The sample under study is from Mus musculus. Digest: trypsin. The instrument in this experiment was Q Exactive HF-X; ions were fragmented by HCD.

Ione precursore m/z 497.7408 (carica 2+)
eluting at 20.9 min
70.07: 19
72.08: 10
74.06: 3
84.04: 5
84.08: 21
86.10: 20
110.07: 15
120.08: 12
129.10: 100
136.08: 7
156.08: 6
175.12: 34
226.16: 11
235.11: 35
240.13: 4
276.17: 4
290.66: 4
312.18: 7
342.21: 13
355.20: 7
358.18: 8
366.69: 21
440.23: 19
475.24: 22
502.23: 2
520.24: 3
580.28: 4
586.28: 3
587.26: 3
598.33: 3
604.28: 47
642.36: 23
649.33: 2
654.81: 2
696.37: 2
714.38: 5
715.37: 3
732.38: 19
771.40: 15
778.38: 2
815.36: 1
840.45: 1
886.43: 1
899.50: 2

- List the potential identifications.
  DFKEYHR (99%)

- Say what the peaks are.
  imm(E-18) at 84.04 | imm(K-17) at 84.08 | imm(H) at 110.07 | imm(F) at 120.08 | imm(Y) at 136.08 | y_1 at 175.12 | a_2 at 235.11 | int. FK at 276.17 | y_2 at 312.18 | y_5-17^2+ at 358.18 | y_5^2+ at 366.69 | y_6^2+ at 440.23 | y_3 at 475.24 | b_4-18 at 502.23 | b_4 at 520.24 | y_4-18 at 586.28 | y_4-17 at 587.26 | y_4 at 604.28 | y_5 at 732.38

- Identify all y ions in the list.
  y1, y2, y3, y4, y5 and y6.